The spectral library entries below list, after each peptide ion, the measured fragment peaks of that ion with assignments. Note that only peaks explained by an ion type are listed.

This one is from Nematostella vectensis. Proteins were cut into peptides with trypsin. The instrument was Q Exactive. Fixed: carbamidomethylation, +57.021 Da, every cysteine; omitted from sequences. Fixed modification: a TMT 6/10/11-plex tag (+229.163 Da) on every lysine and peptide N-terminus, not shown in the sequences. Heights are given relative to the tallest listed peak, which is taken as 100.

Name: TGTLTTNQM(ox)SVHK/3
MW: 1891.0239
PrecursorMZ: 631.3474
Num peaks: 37
101.071 11 imm. Q
110.071 26 imm. H
198.087 2 internal TN-H2O
216.097 5 internal TN
230.169 34 whole tag
243.108 5 internal NQ
331.216 4 b1
344.155 2 internal TNQ
376.274 50 y1
461.290 2 a3
471.275 2 b3-H2O
489.285 15 b3
495.322 2 y2-H2O
513.333 100 y2
574.374 5 a4
584.358 2 b4-H2O
602.369 26 b4
612.401 17 y3
675.422 3 a5
681.421 6 y4-H2O
685.405 11 b5-H2O
699.433 26 y4
703.416 29 b5
776.470 3 a6
782.469 17 y5-CH4SO
786.453 15 b6-H2O
804.463 14 b6
846.467 5 y5
890.512 3 a7
900.495 6 b7-H2O
918.506 17 b7
1018.575 2 a8
1028.550 2 b8-H2O
1046.565 13 b8
1129.602 4 b9-CH4SO
1193.599 2 b9
1216.637 2 b10-CH4SO
How sure: 99%